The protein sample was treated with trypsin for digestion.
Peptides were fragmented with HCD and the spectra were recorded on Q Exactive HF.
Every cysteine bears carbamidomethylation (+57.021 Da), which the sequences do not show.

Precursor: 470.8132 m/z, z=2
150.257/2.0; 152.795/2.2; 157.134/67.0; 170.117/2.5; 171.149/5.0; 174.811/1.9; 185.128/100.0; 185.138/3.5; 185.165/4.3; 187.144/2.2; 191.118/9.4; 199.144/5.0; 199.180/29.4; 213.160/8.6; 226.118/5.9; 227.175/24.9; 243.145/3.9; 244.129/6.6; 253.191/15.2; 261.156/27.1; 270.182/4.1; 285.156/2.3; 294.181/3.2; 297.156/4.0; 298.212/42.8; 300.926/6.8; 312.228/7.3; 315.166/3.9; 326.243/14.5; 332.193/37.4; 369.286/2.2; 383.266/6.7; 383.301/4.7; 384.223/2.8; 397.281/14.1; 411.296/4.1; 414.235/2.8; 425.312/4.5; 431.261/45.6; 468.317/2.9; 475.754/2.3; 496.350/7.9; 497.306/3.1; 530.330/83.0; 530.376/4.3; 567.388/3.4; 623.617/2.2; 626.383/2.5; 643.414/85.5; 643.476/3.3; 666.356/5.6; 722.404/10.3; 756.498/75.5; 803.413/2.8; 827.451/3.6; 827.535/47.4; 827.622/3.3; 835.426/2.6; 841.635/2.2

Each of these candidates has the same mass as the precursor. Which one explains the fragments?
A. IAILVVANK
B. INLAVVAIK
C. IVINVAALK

A; IAILVVANK. The matched b and y ions number 10 for A, 1 for B and 3 for C.

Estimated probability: 99%
Fragment annotation:
- 185.128: b2+
- 643.414: y6+
- 530.330: y5+
- 756.498: y7+
- 157.134: a2+
- 827.535: y8+
- 431.261: y4+
- 298.212: b3+
- 332.193: y3+
- 199.180: internal IL-CO
- 261.156: y2+
- 227.175: internal IL
- 326.243: internal ILV
- 397.281: internal AILV
- 213.160: internal LV
- 312.228: internal LVV
- 383.266: internal LVVA
- 244.129: y2-NH3+
- 171.149: internal VV-CO
- 199.144: internal VV
- 383.301: a4+
- 425.312: internal ILVV
- 185.165: internal LV-CO
- 411.296: b4+
- 270.182: internal VVA
- 315.166: y3-NH3+
- 243.145: y2-H2O+
- 384.223: internal VVAN
- 414.235: y4-NH3+
- 626.383: y6-NH3+
- 285.156: internal VAN